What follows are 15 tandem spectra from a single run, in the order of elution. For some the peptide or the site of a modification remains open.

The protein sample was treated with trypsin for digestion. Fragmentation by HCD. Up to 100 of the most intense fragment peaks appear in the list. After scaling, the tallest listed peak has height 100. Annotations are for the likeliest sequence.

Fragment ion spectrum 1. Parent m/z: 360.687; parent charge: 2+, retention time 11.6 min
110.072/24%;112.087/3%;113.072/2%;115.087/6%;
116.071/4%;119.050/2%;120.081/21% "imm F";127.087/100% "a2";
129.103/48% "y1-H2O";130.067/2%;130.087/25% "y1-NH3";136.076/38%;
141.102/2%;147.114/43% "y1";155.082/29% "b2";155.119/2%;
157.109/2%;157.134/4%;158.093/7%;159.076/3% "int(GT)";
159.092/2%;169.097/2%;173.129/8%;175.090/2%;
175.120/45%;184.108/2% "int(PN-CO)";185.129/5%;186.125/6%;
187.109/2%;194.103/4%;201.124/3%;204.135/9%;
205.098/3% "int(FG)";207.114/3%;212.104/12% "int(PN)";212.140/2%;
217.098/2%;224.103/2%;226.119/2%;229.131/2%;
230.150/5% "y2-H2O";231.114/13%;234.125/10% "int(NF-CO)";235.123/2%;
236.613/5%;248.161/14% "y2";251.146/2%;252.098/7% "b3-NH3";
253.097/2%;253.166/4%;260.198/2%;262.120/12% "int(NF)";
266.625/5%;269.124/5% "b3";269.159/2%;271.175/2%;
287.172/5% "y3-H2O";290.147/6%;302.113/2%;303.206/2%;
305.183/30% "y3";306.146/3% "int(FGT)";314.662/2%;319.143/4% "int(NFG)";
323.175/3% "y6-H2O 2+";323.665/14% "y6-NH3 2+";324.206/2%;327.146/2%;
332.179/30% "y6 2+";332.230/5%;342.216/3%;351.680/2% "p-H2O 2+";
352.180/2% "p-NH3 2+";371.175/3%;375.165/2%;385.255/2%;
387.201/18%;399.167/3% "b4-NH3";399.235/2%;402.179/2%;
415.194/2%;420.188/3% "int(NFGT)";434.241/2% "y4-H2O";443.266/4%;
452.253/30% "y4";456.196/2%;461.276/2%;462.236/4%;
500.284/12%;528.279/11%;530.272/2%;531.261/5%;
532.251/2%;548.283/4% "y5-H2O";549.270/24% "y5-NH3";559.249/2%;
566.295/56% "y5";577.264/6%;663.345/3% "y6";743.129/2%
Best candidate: GPNFGTK (very strong)

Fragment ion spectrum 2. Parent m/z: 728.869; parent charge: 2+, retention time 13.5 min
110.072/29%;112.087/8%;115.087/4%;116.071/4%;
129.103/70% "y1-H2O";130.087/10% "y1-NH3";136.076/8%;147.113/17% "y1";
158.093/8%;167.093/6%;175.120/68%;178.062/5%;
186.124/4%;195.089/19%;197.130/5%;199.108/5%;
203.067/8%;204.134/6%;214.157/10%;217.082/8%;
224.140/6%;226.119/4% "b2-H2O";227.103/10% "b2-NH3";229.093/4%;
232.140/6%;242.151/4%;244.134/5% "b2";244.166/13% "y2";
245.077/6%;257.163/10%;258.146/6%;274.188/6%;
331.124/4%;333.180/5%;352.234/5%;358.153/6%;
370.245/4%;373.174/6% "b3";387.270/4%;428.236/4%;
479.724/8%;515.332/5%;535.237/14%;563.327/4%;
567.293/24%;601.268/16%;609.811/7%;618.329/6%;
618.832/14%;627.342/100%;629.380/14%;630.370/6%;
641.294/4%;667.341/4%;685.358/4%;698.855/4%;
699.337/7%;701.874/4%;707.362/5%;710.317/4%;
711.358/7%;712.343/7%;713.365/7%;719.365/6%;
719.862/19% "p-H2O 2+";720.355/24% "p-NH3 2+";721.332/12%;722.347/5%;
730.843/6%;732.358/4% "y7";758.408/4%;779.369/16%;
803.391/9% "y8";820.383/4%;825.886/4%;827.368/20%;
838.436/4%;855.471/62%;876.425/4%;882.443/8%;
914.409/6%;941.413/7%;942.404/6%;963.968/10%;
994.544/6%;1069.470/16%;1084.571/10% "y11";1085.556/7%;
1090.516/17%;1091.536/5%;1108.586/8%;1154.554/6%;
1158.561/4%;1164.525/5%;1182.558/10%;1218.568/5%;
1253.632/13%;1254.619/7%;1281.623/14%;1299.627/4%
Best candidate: KDEPAIASGESQPK (strong)

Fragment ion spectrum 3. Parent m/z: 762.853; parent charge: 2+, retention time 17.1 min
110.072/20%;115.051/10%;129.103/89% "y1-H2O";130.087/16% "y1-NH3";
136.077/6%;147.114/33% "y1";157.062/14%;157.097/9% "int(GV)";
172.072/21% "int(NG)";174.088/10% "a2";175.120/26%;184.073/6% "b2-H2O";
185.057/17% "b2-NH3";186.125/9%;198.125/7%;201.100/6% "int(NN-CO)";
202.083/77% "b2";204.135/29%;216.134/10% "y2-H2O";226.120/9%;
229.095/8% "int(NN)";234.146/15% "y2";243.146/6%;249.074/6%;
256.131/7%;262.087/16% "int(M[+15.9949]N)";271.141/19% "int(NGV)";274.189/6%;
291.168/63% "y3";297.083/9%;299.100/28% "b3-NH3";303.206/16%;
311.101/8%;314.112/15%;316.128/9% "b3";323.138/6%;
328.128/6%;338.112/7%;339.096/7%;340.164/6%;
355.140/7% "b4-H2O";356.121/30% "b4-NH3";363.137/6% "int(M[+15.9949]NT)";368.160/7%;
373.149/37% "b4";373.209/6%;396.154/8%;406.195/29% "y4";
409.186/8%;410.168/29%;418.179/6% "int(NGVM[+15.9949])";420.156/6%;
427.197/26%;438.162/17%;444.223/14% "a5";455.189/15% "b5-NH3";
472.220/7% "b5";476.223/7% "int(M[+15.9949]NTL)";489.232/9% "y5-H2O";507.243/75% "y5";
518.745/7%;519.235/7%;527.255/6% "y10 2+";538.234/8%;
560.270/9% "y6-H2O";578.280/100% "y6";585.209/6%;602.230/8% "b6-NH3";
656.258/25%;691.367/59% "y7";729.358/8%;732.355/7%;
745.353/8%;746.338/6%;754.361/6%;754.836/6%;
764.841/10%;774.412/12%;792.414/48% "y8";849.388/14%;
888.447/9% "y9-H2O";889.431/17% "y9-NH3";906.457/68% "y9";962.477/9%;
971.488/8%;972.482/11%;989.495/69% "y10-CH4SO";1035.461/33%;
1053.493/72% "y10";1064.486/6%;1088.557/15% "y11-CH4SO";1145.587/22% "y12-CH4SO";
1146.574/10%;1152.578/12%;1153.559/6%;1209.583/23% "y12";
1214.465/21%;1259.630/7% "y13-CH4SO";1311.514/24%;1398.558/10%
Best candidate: SNNGVM[+15.9949]NTLATDGSK (very strong)

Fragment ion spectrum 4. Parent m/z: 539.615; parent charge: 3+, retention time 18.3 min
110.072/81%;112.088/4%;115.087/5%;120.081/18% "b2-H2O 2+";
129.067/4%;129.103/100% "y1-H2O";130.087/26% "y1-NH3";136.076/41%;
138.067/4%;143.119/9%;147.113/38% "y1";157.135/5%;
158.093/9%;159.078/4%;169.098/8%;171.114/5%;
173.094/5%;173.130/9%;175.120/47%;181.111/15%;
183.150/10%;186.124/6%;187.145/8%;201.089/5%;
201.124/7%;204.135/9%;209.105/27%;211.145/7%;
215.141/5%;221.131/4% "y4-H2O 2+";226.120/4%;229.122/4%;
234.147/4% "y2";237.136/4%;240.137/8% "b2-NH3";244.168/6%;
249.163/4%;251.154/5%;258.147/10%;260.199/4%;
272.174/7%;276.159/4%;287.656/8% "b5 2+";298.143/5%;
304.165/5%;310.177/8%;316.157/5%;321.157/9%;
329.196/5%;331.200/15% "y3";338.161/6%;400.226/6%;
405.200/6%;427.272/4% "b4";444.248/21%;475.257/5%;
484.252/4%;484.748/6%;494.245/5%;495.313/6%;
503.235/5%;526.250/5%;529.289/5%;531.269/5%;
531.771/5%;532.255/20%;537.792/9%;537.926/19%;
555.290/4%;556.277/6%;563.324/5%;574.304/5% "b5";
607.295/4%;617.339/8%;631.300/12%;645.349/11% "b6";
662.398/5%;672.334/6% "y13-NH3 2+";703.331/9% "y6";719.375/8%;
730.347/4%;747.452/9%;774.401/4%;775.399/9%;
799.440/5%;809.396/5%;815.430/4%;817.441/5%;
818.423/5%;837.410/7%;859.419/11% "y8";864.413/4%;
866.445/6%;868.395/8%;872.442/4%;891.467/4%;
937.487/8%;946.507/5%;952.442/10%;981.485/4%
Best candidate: KQAVM[+15.9949]AIGVDEQPSK (very strong)

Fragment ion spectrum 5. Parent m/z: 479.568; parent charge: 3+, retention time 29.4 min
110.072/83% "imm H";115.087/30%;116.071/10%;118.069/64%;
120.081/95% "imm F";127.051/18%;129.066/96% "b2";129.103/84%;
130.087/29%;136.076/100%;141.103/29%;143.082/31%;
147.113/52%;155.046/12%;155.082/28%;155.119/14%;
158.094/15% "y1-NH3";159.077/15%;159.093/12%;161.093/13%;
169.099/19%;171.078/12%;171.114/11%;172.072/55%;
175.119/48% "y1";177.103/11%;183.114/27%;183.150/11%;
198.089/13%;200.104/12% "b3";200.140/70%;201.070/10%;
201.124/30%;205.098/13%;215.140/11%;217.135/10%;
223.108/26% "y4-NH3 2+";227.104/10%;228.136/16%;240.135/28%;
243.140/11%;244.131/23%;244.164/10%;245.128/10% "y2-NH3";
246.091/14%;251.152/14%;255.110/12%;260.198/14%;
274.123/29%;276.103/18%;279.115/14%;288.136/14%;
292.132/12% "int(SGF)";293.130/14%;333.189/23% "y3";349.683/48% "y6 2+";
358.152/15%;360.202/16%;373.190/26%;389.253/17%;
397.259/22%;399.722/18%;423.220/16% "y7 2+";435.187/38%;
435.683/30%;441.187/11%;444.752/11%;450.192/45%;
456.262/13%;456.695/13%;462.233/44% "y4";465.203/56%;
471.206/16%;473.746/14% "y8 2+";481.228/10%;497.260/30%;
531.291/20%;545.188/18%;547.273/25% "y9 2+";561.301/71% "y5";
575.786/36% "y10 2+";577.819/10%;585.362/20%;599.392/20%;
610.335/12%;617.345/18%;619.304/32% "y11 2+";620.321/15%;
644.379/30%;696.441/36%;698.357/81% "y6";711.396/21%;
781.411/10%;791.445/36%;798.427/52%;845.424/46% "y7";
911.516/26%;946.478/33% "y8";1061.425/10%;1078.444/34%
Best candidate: AGASGFTFHVEASR (very strong)

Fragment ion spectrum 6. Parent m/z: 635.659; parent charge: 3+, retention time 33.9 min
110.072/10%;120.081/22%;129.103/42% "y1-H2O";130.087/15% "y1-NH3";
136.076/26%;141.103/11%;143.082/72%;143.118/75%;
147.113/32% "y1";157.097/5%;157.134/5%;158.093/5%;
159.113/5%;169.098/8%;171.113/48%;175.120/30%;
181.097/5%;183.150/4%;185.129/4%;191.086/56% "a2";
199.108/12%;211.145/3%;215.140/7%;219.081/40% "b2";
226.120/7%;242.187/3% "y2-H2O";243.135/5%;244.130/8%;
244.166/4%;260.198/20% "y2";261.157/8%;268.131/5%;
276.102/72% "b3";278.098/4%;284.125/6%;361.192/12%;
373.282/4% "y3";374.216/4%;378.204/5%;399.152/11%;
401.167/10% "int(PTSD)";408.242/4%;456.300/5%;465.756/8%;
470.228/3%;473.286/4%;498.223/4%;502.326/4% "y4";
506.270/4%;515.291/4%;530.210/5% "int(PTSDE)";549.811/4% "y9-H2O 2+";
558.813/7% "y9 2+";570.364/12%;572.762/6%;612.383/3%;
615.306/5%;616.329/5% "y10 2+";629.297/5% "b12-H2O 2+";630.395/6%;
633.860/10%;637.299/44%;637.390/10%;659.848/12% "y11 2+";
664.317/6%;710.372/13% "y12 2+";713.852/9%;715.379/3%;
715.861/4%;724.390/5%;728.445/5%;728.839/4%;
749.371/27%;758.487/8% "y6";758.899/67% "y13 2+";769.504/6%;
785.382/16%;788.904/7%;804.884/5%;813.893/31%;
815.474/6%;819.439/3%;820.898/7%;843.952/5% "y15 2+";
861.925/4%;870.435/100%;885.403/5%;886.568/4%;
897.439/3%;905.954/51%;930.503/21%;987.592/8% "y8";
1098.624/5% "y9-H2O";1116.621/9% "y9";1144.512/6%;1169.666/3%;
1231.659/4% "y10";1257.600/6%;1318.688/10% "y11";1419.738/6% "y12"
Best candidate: SMGLPTSDETQKQEILK (very strong)

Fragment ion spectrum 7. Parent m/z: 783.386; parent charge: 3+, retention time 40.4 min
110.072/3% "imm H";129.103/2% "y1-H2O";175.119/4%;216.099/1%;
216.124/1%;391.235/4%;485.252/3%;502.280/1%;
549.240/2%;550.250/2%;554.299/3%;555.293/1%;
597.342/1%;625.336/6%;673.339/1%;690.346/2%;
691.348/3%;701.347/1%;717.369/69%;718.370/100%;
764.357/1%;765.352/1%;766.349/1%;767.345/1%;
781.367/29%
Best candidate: HPNALHPENVMAYDNAVSALGK (weak)

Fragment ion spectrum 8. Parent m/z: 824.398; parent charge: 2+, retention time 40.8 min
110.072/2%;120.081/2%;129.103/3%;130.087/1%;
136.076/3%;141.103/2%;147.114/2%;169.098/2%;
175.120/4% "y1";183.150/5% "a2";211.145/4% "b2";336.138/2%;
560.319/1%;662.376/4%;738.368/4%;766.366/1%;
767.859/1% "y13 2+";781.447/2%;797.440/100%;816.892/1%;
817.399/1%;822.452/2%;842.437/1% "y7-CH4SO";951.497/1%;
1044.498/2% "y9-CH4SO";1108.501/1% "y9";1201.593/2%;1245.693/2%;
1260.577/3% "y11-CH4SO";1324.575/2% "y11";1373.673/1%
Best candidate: LPLSESDM[+15.9949]QVELDR (strong)

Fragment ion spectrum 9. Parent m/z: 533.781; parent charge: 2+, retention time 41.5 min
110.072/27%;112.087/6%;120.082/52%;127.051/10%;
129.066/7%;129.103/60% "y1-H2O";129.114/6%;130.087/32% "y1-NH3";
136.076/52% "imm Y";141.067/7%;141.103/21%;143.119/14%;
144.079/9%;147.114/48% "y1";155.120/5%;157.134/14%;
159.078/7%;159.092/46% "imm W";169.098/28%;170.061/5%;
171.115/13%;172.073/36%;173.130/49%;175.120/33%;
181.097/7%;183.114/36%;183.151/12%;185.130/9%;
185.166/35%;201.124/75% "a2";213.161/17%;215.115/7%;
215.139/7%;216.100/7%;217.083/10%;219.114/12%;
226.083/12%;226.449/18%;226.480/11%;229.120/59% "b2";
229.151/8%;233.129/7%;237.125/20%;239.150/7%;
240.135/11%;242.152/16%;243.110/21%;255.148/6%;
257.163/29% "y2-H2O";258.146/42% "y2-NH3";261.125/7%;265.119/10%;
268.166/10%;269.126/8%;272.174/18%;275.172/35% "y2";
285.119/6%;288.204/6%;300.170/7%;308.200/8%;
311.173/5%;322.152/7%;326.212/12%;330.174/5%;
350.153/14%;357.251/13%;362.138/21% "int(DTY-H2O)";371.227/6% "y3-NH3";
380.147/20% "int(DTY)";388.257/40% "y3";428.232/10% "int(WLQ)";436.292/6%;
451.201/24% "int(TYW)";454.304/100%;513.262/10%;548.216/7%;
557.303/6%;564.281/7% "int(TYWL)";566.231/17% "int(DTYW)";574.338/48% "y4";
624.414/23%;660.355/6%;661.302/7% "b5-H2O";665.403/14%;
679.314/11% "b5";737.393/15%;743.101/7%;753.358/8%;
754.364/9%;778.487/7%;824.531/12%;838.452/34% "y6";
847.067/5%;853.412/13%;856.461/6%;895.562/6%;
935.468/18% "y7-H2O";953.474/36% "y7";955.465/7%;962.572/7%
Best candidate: IDTYWLQK (very strong)
Likely co-fragmented peptide: NGASLGLPPLK, 2+, precursor 533.82. Ions: b2 at 172.073, b3 at 243.110, y3 at 357.251, y4 at 454.304, y6 at 624.414, y8 at 824.531, y9 at 895.562

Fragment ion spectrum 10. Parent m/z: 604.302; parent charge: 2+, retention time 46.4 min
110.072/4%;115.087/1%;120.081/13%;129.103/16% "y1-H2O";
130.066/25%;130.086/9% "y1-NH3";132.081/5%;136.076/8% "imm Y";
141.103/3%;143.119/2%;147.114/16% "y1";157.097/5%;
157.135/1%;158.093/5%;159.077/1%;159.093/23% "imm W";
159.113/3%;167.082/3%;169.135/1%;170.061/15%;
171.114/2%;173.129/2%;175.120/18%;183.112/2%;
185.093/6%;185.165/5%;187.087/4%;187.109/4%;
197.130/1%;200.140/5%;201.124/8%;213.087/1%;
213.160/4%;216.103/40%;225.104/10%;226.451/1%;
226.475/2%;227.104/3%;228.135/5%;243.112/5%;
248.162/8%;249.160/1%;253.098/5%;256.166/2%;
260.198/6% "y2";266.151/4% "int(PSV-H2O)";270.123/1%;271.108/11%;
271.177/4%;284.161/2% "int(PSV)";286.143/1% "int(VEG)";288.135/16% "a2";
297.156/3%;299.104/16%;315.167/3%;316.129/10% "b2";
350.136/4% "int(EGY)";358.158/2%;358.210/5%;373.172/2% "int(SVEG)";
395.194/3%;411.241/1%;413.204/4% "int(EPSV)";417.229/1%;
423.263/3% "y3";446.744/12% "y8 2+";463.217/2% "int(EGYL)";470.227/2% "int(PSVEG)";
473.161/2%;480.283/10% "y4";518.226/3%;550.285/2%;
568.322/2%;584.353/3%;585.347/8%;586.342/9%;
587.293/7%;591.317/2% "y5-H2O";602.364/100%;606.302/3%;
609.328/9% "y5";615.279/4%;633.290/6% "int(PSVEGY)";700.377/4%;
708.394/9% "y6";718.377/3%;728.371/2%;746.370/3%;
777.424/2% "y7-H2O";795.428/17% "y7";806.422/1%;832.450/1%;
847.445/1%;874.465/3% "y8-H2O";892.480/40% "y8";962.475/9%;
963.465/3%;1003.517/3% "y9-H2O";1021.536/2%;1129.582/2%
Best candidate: WEPSVEGYLK (very strong)

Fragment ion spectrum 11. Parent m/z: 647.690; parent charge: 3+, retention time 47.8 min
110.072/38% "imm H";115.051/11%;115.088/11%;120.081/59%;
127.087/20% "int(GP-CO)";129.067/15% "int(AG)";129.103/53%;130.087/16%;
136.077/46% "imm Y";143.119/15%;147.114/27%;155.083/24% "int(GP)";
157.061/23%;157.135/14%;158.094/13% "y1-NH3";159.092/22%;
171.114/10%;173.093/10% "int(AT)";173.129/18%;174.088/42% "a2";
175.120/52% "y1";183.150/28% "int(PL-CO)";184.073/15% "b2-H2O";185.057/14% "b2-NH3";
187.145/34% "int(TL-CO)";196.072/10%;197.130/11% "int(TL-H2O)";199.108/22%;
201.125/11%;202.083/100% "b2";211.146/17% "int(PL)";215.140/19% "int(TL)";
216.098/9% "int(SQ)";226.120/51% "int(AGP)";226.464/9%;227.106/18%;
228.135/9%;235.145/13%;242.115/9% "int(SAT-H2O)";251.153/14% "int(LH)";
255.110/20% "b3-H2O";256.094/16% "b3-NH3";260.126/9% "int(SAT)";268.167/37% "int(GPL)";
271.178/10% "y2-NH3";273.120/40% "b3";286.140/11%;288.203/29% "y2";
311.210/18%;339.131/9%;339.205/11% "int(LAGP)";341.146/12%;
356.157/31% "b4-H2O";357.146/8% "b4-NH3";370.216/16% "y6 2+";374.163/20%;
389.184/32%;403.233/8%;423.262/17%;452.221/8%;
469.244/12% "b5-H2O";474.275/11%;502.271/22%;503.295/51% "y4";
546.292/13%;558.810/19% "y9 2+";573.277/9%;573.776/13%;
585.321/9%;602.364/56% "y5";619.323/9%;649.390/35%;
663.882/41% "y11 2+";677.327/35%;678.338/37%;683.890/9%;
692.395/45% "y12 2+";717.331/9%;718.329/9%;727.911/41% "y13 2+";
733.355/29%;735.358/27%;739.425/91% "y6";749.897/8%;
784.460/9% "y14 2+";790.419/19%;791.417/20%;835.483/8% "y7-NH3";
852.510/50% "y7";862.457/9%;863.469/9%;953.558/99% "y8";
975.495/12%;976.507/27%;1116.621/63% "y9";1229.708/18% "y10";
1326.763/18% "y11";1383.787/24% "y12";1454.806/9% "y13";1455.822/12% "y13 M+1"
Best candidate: NSATLAGPLYTLHVSQIR (very strong)

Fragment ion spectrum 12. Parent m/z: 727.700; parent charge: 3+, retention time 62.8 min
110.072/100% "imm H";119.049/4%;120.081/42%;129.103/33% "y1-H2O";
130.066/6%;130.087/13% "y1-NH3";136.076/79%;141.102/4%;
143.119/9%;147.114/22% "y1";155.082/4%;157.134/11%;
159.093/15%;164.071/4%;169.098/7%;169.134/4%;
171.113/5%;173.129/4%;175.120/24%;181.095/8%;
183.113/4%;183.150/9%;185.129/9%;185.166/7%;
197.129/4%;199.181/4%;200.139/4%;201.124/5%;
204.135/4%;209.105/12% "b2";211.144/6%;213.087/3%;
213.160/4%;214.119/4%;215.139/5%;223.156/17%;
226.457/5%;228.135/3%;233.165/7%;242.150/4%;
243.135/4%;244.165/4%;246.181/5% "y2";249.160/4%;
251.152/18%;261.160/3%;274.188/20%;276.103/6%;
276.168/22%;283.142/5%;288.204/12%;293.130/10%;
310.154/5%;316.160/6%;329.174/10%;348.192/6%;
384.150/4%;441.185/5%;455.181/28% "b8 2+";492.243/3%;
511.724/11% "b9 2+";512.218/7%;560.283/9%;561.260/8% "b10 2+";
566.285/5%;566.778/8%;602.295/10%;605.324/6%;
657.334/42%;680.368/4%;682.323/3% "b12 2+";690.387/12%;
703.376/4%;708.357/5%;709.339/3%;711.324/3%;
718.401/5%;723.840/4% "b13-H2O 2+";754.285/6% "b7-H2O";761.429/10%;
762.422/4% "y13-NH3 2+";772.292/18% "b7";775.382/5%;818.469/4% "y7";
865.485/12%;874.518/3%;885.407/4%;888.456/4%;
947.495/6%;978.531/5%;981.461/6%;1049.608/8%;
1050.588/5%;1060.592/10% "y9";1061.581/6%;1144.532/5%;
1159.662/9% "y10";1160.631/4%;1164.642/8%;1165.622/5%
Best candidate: HASDETMHLVLETLQETVK (very strong)

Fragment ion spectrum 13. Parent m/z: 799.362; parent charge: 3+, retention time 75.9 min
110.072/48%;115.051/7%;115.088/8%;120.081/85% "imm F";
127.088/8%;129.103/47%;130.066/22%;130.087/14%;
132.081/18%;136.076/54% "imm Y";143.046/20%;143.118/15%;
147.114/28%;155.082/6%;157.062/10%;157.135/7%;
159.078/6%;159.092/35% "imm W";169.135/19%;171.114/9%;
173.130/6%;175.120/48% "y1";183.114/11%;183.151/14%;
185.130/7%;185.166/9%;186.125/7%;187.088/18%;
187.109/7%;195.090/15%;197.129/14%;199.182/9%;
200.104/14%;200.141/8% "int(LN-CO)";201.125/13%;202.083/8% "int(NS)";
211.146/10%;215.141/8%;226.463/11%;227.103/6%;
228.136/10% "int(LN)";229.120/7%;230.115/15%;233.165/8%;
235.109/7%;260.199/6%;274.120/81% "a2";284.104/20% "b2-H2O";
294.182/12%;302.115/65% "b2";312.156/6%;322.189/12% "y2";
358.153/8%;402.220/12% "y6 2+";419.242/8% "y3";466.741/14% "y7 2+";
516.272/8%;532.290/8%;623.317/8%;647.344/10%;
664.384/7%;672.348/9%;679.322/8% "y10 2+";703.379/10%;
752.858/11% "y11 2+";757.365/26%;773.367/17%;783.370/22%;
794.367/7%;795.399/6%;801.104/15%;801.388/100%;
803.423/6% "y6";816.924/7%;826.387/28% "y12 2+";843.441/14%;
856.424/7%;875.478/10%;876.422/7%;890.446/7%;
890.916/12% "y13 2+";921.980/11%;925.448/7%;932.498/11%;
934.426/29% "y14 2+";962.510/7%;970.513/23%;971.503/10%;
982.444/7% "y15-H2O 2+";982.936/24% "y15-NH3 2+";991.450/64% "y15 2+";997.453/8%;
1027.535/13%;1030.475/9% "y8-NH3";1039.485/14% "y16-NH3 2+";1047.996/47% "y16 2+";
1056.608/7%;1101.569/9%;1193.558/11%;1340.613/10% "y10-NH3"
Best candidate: DWLNSEFFFYDENRNPFR (very strong)

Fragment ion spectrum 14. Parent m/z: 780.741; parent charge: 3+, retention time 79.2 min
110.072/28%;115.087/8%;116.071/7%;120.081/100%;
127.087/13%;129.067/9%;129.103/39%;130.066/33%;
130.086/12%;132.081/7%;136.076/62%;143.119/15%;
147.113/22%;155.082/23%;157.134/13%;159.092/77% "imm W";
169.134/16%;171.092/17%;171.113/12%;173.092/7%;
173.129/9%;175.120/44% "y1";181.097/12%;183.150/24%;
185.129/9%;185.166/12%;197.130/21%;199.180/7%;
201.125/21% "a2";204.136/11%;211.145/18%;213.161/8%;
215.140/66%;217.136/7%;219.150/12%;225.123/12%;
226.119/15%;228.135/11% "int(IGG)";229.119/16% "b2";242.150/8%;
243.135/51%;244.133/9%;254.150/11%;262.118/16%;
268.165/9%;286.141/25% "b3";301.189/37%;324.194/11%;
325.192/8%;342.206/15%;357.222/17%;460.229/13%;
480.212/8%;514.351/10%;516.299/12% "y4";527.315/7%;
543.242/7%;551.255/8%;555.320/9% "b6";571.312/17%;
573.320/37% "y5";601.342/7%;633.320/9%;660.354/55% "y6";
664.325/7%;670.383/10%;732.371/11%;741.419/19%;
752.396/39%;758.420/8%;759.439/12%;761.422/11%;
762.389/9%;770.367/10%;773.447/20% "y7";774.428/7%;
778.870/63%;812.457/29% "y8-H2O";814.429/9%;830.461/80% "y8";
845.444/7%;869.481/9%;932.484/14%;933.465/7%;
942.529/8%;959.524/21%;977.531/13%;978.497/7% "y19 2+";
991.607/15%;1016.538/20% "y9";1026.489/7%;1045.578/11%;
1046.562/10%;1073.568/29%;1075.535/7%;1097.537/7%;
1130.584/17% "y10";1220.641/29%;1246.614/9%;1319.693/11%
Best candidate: VEGVGIIGGDEALNWGLSGPMLR (very strong)

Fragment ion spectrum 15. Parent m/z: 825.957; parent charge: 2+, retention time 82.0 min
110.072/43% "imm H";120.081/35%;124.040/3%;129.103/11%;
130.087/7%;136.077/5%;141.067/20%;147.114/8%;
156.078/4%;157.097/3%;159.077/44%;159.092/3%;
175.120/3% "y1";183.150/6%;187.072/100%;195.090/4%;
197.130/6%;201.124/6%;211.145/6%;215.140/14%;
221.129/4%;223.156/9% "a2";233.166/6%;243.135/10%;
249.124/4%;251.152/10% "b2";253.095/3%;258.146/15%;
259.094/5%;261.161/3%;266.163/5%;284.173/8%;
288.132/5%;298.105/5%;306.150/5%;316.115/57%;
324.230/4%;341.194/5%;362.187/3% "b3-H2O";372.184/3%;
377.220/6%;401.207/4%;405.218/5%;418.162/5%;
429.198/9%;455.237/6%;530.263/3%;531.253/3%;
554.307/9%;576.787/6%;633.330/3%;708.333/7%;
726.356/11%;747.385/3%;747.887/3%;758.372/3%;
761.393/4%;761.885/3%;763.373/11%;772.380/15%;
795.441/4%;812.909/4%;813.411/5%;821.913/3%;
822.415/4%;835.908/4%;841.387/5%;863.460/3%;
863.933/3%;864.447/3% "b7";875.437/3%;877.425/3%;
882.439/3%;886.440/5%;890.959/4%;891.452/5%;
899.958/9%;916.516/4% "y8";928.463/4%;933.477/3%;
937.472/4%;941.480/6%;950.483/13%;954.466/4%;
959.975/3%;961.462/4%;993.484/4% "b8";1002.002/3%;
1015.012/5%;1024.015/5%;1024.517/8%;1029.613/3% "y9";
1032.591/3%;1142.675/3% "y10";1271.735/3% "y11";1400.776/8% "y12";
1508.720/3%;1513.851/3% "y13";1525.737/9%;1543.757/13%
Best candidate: HLEELLEELVTIGR (weak); HLEELLEELVTLGR (weak)
Leucine and isoleucine cannot be told apart here.